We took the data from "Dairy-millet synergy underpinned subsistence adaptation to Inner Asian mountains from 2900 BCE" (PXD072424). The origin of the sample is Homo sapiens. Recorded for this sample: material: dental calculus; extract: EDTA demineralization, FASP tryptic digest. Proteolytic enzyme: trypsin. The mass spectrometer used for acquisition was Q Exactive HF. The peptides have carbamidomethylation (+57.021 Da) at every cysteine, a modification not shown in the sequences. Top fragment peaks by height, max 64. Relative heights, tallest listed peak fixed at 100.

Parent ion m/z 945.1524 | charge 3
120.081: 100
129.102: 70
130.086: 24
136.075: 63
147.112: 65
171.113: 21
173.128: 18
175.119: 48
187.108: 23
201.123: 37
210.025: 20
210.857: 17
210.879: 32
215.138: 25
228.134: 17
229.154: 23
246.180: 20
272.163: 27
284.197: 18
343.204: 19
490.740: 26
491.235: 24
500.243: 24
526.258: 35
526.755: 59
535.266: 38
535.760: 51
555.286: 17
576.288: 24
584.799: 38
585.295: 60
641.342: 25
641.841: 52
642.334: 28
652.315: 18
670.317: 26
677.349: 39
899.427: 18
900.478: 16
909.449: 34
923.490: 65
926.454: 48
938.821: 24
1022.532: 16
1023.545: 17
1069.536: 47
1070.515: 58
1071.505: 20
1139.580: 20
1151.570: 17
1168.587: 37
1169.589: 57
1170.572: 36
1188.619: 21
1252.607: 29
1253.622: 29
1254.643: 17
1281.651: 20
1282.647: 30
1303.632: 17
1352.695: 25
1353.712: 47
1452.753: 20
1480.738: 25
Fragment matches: y1 +K 147.11, y2 +V 246.18, y3++ +V 173.13, y5 +CM[Oxidation] 652.32, y7 +KE 909.45, y8 +L 1022.53, y9 +E 1151.57, y9++ 576.29, y10 +T 1252.61, y20++ 1139.58, b2 +SV 187.11, b3 +R 343.20, b5 +PN[Deamidated] 555.29, b6 +D 670.32, b9++ +EVT 500.24, b10 +A 1070.52, b10++ 535.76, b11 +V 1169.59, b11++ 585.30, b12 +L 1282.65, b12++ 641.84, b13 +A 1353.71, b13++ 677.35, b14 +V 1452.75, y1-H2O 129.10, y1-NH3 130.09, y2-NH3 229.15, y10-CH4SO 1188.62, b9-H2O++ 491.24, b10-H2O++ 526.76, precursor-CH4SO+++ 923.49, precursor-H2O+++ 938.82, int(AV) 171.11, int(VT) 201.12, int(VQ) 228.13, int(AVL) 284.20, y10 iso1 1253.62
Likeliest peptide: SVRPN[Deamidated]DEVTAVLAVQTELKECM[Oxidation]VVK at M+1 - moderate / SVRPN[Deamidated]DEVTAVLAVQ[Deamidated]TELKECM[Oxidation]VVK - very weak
Precursor neutral mass: 2832.435 Da (M+1 peak)